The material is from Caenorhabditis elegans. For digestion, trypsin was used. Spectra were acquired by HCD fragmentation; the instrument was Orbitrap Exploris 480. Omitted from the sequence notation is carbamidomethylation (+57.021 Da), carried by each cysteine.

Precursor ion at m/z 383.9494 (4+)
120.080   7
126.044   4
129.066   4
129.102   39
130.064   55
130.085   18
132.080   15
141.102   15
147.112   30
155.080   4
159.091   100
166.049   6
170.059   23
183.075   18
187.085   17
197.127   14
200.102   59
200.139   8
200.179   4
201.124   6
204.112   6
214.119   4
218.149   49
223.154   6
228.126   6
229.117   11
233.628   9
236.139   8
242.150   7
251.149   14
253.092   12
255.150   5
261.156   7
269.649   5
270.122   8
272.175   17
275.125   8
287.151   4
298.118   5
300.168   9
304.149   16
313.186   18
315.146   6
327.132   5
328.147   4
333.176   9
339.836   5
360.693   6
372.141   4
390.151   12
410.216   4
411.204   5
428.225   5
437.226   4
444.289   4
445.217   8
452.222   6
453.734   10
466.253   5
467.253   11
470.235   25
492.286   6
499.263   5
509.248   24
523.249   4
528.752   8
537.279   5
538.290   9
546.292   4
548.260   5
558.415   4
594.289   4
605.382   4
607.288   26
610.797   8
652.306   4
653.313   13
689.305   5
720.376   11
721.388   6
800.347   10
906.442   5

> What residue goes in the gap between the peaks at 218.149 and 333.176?
The gap comes to 115.027. The residue that fits is aspartate (D), residue mass 115.027.

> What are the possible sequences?
AQLWQWLHHDAK
Posterior probability: 0.99
Other contenders: none

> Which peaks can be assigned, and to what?
129.102 (y1-H2O), 130.085 (y1-NH3), 147.112 (y1), 159.091 (immonium W), 183.075 (b2-NH3), 200.102 (b2), 200.139 (y2-H2O), 201.124 (y2-NH3), 218.149 (y2), 223.154 (int. LH-CO), 242.150 (int. QL), 251.149 (int. LH), 253.092 (int. HD), 272.175 (int. LW-CO), 275.125 (int. HH), 287.151 (int. WQ-CO), 300.168 (int. LW), 304.149 (y5^2), 313.186 (b3), 315.146 (int. WQ), 333.176 (y3), 360.693 (y6^2), 390.151 (int. HHD), 428.225 (int. QLW), 437.226 (int. WLH), 445.217 (y7-NH3^2), 452.222 (y4-H2O), 453.734 (y7^2), 470.235 (y4), 499.263 (b4), 509.248 (y8-NH3^2), 607.288 (y5), 610.797 (y9^2), 720.376 (y6), 906.442 (y7)

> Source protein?
Bifunctional glyoxylate cycle protein (icl-1, Q10663), residues 890 to 901.

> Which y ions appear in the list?
y1, y2, y3, y4, y5, y6, y7 and y9.

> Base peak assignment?
The peak at m/z 159.091 is the ion immonium W, which here means the immonium ion of tryptophan.

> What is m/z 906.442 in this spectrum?
m/z: 906.442 | Ion: y7 | Description: the last 7 residues (WLHHDAK), charge 1+